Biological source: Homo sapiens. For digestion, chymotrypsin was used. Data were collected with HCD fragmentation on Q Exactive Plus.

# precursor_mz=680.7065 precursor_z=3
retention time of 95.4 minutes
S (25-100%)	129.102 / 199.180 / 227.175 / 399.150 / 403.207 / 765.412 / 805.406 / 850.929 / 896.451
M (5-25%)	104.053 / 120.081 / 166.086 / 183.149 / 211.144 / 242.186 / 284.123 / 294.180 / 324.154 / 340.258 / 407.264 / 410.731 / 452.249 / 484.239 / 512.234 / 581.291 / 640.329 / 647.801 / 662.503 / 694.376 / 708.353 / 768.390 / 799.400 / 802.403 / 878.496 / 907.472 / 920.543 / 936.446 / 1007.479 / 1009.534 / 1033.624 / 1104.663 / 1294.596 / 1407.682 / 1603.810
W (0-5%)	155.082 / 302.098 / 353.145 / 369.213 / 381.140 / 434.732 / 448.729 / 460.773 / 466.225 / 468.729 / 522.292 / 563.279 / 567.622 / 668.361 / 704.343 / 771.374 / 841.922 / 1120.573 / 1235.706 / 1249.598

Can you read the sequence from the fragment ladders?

The precursor, m/z 680.7065 with charge state 3+, has neutral mass 2039.098 Da.

The y ladder begins at 19.018 (water plus a proton) and is read from the C-terminus:
y1 166.086: +147.068 = F
y2 294.180: +128.094 = K
y3 407.264: +113.084 = L/I
y4 522.292: +115.028 = D
y ion 708.353: +186.061 = a gap, perhaps W, or A + D, or E + G
y ion 805.406: +97.053 = P
y ion 936.446: +131.040 = M
y ion 1007.479: +71.033 = A
y ion 1120.573: +113.094 = L/I
y ion 1603.810: +483.237 = a stretch of undetermined residues
The whole peptide (MH+) lies 436.29 above the last y ion, matching a stretch of undetermined residues

b series read N-terminus first; origin at a proton (1.007):
b2 227.175: +226.168 = a mass that would fit L/I + L/I
b3 340.258: +113.083 = L/I
b ion 920.543: +580.285 = a stretch of undetermined residues
b ion 1033.624: +113.081 = L/I
b ion 1104.663: +71.039 = A
b ion 1235.706: +131.043 = M

From b 340.258, y 1603.810 and the neutral mass: 97.04 = P

Combined: <226.168>LP<483.237>LAMP<186.061>DLKF. These steps give only the mass of each gap. Mass does not tell L from I, so L stands for either.

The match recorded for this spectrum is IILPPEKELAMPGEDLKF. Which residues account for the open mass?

226.168: II, 226.168 by calculation
483.237: PEKE, 483.233 by calculation
186.061: GE, 186.064 by calculation
Total: 2039.101 Da calculated, 2039.098 Da from the precursor.

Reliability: 99%
Identified fragments: b2 at 227.175, a2 at 199.180, y7 at 805.406, y15++ at 850.929, y7++ at 403.207, int(PGED) at 399.150, int(PGEDLK) at 640.329, y2 at 294.180, imm(M) at 104.053, b10 at 1104.663, int(PGEDL) at 512.234, y3 at 407.264, int(LP-CO) at 183.149, b3 at 340.258, int(PPEK) at 452.249, int(PEKE) at 484.239, imm(F) at 120.081, int(PPEKEL) at 694.376, int(LP) at 211.144, int(LK) at 242.186, y14++ at 802.403, y8 at 936.446, b8 at 920.543, y6 at 708.353, y1 at 166.086, int(PGE) at 284.123, y9 at 1007.479, y16++ at 907.472, int(PPE) at 324.154, y14 at 1603.810, b9 at 1033.624, int(PPEKE) at 581.291, int(PEKELA) at 668.361, y15+++ at 567.622, y4 at 522.292, y15-H2O++ at 841.922, int(GED) at 302.098, y8++ at 468.729, b8++ at 460.773, int(PG) at 155.082, b11 at 1235.706, y10 at 1120.573